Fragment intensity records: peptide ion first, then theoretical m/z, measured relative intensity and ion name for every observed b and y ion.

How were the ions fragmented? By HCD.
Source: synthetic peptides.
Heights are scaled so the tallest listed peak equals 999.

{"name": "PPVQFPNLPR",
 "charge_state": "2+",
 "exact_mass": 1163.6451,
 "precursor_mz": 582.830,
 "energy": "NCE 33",
 "peaks": [[175.119, 150, "y1"], [195.113, 130, "b2"], [272.172, 200, "y2"], [294.181, 190, "b3"], [298.679, 70, "y5++"], [372.214, 20, "y6++"], [385.256, 30, "y3"], [422.240, 230, "b4"], [436.243, 20, "y7++"], [499.299, 40, "y4"], [534.303, 609, "y9++"], [569.308, 160, "b5"], [596.352, 999, "y5"], [743.420, 679, "y6"], [780.404, 70, "b7"], [871.478, 829, "y7"], [893.488, 90, "b8"], [970.547, 410, "y8"], [1067.600, 599, "y9"]]}

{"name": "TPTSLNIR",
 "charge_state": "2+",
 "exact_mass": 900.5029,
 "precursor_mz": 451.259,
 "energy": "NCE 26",
 "peaks": [[175.119, 30, "y1"], [199.108, 240, "b2"], [288.203, 20, "y2"], [300.155, 30, "b3"], [301.685, 10, "y5++"], [352.208, 40, "y6++"], [387.187, 10, "b4"], [400.735, 999, "y7++"], [402.246, 100, "y3"], [515.330, 150, "y4"], [602.362, 400, "y5"], [703.410, 649, "y6"], [800.462, 90, "y7"]]}

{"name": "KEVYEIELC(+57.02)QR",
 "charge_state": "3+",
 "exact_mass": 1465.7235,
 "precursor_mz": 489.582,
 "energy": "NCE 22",
 "peaks": [[175.119, 60, "y1"], [232.108, 80, "y3++"], [258.145, 20, "b2"], [288.650, 260, "y4++"], [303.178, 150, "y2"], [325.163, 70, "b5++"], [353.171, 80, "y5++"], [357.213, 60, "b3"], [381.705, 50, "b6++"], [409.713, 110, "y6++"], [446.227, 110, "b7++"], [463.208, 739, "y3"], [502.769, 20, "b8++"], [520.277, 130, "b4"], [576.292, 899, "y4"], [649.319, 999, "b5"], [705.335, 639, "y5"], [762.403, 460, "b6"], [818.419, 60, "y6"], [891.446, 340, "b7"], [1004.530, 30, "b8"]]}

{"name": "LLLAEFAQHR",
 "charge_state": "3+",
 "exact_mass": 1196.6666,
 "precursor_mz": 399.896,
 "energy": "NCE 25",
 "peaks": [[175.119, 100, "y1"], [227.175, 490, "b2"], [256.140, 20, "y4++"], [312.178, 140, "y2"], [329.675, 190, "y5++"], [340.259, 20, "b3"], [394.196, 260, "y6++"], [429.714, 669, "y7++"], [440.236, 170, "y3"], [486.257, 999, "y8++"], [511.274, 300, "y4"], [512.285, 70, "b9++"], [542.799, 200, "y9++"], [658.342, 320, "y5"], [787.385, 270, "y6"], [858.422, 210, "y7"]]}

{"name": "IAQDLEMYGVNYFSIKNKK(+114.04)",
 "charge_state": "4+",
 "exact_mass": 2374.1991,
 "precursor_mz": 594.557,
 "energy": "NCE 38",
 "peaks": [[185.128, 420, "b2"], [261.156, 999, "y1"], [313.187, 270, "b3"], [389.251, 619, "y2"], [428.214, 749, "b4"], [489.790, 350, "y7++"], [503.294, 899, "y3"], [571.322, 500, "y8++"], [628.343, 659, "y9++"], [631.389, 849, "y4"], [670.341, 529, "b6"], [677.878, 350, "y10++"], [706.388, 679, "y11++"], [787.920, 230, "y12++"], [831.505, 999, "y6"], [978.573, 829, "y7"], [1141.636, 380, "y8"], [1255.679, 200, "y9"]]}

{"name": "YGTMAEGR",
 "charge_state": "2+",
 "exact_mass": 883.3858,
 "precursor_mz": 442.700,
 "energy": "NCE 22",
 "peaks": [[221.092, 480, "b2"], [232.140, 160, "y2"], [282.134, 50, "y5++"], [322.140, 390, "b3"], [332.658, 220, "y6++"], [361.183, 240, "y3"], [432.220, 999, "y4"], [453.180, 10, "b4"], [524.217, 20, "b5"], [563.261, 749, "y5"], [664.308, 669, "y6"], [721.330, 809, "y7"]]}

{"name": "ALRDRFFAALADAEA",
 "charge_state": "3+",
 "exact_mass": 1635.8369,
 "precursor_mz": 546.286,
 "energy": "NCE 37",
 "peaks": [[185.128, 10, "b2"], [456.257, 30, "b4"], [489.269, 20, "b8++"], [524.788, 90, "b9++"], [581.330, 120, "b10++"], [612.358, 20, "b5"], [616.849, 80, "b11++"], [674.362, 999, "b12++"], [709.881, 100, "b13++"], [774.402, 40, "b14++"]]}

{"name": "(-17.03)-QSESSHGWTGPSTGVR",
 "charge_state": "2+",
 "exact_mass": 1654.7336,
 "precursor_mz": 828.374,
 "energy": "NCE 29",
 "peaks": [[175.119, 150, "y1"], [199.071, 30, "b2"], [274.187, 20, "y2"], [328.114, 50, "b3"], [331.209, 90, "y3"], [415.146, 30, "b4"], [432.257, 60, "y4"], [519.289, 20, "y5"], [577.789, 490, "y11++"], [616.341, 190, "y6"], [621.305, 90, "y12++"], [639.237, 400, "b6"], [664.821, 180, "y13++"], [673.363, 549, "y7"], [696.258, 400, "b7"], [729.342, 30, "y14++"], [774.410, 649, "y8"], [882.338, 240, "b8"], [960.490, 370, "y9"], [983.385, 140, "b9"], [1017.511, 999, "y10"], [1040.407, 80, "b10"], [1154.570, 110, "y11"], [1224.492, 20, "b12"], [1241.602, 40, "y12"], [1325.539, 10, "b13"], [1382.561, 20, "b14"], [1481.629, 30, "b15"]]}

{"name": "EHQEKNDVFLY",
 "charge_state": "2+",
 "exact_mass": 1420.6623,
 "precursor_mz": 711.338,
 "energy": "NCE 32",
 "peaks": [[182.081, 450, "y1"], [267.109, 999, "b2"], [295.165, 790, "y2"], [383.678, 22, "b6++"], [395.167, 494, "b3"], [441.191, 417, "b7++"], [442.234, 55, "y3"], [490.725, 307, "b8++"], [524.210, 285, "b4"], [564.259, 362, "b9++"], [620.801, 88, "b10++"], [646.817, 44, "y10++"], [652.305, 154, "b5"], [766.348, 110, "b6"], [881.375, 538, "b7"], [980.443, 637, "b8"], [1027.510, 55, "y8"], [1127.512, 571, "b9"], [1155.568, 110, "y9"], [1240.596, 77, "b10"]]}

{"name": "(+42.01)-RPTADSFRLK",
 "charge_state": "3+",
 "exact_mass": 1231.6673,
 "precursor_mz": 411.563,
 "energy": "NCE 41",
 "peaks": [[147.113, 120, "y1"], [199.119, 999, "b1"], [260.197, 80, "y2"], [282.187, 40, "y4++"], [296.172, 50, "b2"], [325.703, 90, "y5++"], [397.219, 509, "b3"], [416.298, 190, "y3"], [468.257, 270, "b4"], [469.259, 70, "y8++"], [487.246, 60, "b8++"], [563.366, 250, "y4"], [583.283, 410, "b5"], [650.398, 330, "y5"], [670.315, 40, "b6"], [765.425, 70, "y6"], [817.384, 20, "b7"], [836.462, 20, "y7"], [937.510, 20, "y8"]]}

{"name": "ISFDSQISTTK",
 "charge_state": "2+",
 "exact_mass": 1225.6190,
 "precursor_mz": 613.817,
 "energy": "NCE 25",
 "peaks": [[147.113, 50, "y1"], [201.123, 819, "b2"], [248.160, 70, "y2"], [348.192, 20, "b3"], [349.208, 130, "y3"], [382.711, 10, "y7++"], [436.240, 400, "y4"], [463.219, 150, "b4"], [513.759, 569, "y9++"], [549.324, 200, "y5"], [550.251, 20, "b5"], [557.275, 160, "y10++"], [677.383, 110, "y6"], [678.309, 70, "b6"], [764.415, 410, "y7"], [791.393, 60, "b7"], [878.425, 10, "b8"], [879.442, 549, "y8"], [1026.510, 999, "y9"], [1113.542, 729, "y10"]]}

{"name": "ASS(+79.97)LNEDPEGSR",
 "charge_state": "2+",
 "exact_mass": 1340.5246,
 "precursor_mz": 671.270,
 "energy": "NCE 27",
 "peaks": [[159.076, 40, "b2"], [175.119, 40, "y1"], [262.151, 30, "y2"], [319.172, 130, "y3"], [326.075, 80, "b3"], [448.215, 30, "y4"], [452.194, 80, "y8++"], [508.736, 10, "y9++"], [545.268, 999, "y5"], [553.202, 40, "b5"], [592.235, 10, "y10++"], [660.295, 490, "y6"], [682.244, 50, "b6"], [789.337, 410, "y7"], [797.271, 60, "b7"], [903.380, 639, "y8"], [1016.464, 120, "y9"], [1183.463, 30, "y10"]]}

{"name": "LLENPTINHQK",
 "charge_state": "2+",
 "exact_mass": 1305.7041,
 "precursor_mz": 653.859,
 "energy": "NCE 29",
 "peaks": [[147.113, 130, "y1"], [227.175, 579, "b2"], [275.171, 40, "y2"], [356.218, 150, "b3"], [412.230, 130, "y3"], [419.233, 270, "y7++"], [470.261, 100, "b4"], [476.254, 160, "y8++"], [526.273, 250, "y4"], [540.775, 140, "y9++"], [597.317, 130, "y10++"], [639.357, 100, "y5"], [740.405, 120, "y6"], [837.458, 999, "y7"], [951.501, 390, "y8"], [1080.543, 390, "y9"]]}

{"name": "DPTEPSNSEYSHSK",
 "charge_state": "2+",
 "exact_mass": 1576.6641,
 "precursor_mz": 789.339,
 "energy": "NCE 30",
 "peaks": [[213.087, 130, "b2"], [234.145, 50, "y2"], [314.135, 240, "b3"], [371.204, 40, "y3"], [443.177, 300, "b4"], [458.236, 70, "y4"], [568.254, 340, "y10++"], [621.299, 60, "y5"], [632.776, 40, "y11++"], [683.299, 40, "y12++"], [731.826, 260, "y13++"], [750.342, 30, "y6"], [837.374, 50, "y7"], [951.417, 40, "y8"], [1038.449, 60, "y9"], [1135.501, 999, "y10"], [1264.544, 60, "y11"], [1365.592, 40, "y12"]]}